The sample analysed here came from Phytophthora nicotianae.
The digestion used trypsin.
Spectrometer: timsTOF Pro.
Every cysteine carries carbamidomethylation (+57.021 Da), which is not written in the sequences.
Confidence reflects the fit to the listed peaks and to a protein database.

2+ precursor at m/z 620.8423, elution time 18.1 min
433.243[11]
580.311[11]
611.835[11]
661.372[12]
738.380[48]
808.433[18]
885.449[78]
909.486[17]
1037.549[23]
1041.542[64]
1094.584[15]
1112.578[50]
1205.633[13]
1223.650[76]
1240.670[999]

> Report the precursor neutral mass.
1239.670 Da = 2 × (m/z − 1.00728).

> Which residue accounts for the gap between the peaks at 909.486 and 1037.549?
Difference 128.063, in line with glutamine (Q) (residue mass 128.059).

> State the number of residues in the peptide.
12 residues long.

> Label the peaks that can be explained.
433.243 [y4]; 580.311 [y5]; 611.835 [prec-18(2+)]; 661.372 [b7]; 738.380 [y7]; 808.433 [b8]; 885.449 [y8]; 909.486 [b9]; 1037.549 [b10]; 1041.542 [y10]; 1112.578 [y11]; 1240.670 [prec]

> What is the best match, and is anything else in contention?
1. KAGVFSAFTQGK (prob. 0.99)